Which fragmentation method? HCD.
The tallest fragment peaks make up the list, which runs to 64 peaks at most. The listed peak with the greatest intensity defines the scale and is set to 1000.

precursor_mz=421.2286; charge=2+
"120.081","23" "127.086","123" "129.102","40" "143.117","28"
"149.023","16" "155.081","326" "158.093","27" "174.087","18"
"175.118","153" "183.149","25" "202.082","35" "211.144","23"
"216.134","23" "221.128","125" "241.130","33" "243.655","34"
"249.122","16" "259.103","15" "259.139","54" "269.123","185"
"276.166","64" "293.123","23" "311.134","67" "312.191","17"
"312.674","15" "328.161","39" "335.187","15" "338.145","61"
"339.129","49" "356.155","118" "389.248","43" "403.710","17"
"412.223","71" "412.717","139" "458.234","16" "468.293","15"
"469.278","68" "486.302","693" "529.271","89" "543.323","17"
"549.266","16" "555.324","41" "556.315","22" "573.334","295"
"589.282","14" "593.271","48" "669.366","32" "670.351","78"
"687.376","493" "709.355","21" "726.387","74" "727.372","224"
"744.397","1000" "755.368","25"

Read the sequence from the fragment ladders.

A neutral mass of 840.443 Da follows from the precursor at m/z 421.2286 with charge 2+.

Start at 19.018 (water plus a proton) and follow the y series from the C-terminus:
y1 175.118: +156.100 = R
y2 276.166: +101.048 = T
y3 389.248: +113.082 = L/I
y4 486.302: +97.054 = P
y5 573.334: +87.032 = S
y6 687.376: +114.042 = N
y7 744.397: +57.021 = G
Intact peptide (MH+) less the final y ion: 97.05 = P

Beginning at a proton (1.007), read the b ions from the N-terminus:
b2 155.081: +154.074 = a gap (could be G + P, in either order)
b3 269.123: +114.042 = N
b4 356.155: +87.032 = S

Result: PGNSPITR, 840.445 Da (calculated). Telling L from I takes more than these masses.

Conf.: almost certain, 99%
Assignments: a2 (127.09) | b2 (155.08) | y1-NH3 (158.09) | internal NS-CO (174.09) | y1 (175.12) | internal PI-CO (183.15) | internal NS (202.08) | internal PI (211.14) | a3 (241.13) | y4²⁺ (243.66) | internal GNS (259.10) | y2-NH3 (259.14) | b3 (269.12) | y2 (276.17) | internal PIT (312.19) | a4 (328.16) | y6-H2O²⁺ (335.19) | b4-H2O (338.15) | b4-NH3 (339.13) | b4 (356.16) | y3 (389.25) | precursor-H2O²⁺ (412.22) | precursor-NH3²⁺ (412.72) | y4-H2O (468.29) | y4-NH3 (469.28) | y4 (486.30) | b6-NH3 (549.27) | y5-H2O (555.32) | y5 (573.33) | y6-H2O (669.37) | y6-NH3 (670.35) | y6 (687.38) | y7-H2O (726.39) | y7-NH3 (727.37) | y7 (744.40)